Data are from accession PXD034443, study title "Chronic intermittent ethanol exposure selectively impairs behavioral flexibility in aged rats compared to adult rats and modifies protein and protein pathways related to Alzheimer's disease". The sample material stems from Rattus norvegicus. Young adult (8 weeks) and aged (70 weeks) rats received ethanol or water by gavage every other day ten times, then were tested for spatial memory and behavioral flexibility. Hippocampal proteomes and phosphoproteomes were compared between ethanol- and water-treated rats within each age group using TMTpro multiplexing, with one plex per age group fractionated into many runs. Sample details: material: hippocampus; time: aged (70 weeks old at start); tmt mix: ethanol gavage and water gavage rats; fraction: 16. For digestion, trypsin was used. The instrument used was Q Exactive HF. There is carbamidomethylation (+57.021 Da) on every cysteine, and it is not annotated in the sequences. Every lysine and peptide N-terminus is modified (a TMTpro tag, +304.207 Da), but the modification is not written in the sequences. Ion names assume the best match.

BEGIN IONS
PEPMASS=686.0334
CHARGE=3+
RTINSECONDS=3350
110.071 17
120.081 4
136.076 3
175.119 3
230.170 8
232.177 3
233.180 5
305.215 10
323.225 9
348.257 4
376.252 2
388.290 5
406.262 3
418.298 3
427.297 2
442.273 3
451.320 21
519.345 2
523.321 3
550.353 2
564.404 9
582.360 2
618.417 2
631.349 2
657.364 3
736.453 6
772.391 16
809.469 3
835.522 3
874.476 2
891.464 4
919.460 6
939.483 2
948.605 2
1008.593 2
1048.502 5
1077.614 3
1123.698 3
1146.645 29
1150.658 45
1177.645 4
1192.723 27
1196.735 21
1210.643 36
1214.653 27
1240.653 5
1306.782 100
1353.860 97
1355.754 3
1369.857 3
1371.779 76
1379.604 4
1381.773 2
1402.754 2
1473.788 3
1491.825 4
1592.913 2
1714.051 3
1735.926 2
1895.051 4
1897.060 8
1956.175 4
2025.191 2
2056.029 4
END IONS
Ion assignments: 110.071 -> immonium H, 120.081 -> immonium F, 305.215 -> intact tag, 442.273 -> b1, 451.320 -> y1, 564.404 -> y2, 657.364 -> b3, 772.391 -> b4, 891.464 -> a5, 919.460 -> b5, 1008.593 -> y6, 1048.502 -> b6, 1379.604 -> b9
Assignment: HSQDFETDDLLK, probability 0.90
Modified residues: only the fixed ones; Formula: C78[13C]14H144N18[15N]4O30; Precursor error: +0.7 ppm; Share of listed intensity explained: 15%; Bonds covered: 8 of 11; Residues whose order the peaks leave open: S2-Q3, T7-D9